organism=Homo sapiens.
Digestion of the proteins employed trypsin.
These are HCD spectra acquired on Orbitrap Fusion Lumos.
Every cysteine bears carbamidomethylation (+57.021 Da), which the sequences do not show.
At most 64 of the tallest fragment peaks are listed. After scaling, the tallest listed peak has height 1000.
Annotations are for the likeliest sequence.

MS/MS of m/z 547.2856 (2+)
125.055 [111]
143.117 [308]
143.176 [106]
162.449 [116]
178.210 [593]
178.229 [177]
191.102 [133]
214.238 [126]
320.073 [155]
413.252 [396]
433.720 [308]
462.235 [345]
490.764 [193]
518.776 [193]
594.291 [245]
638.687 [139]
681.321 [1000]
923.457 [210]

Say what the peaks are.
mz,ion
594.291,y5
681.321,y6
923.457,y7
462.235,y7++
518.776,y8++
413.252,b3
143.117,a2

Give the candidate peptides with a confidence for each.
GLK(+114.04)SGENFK - near certain, 99%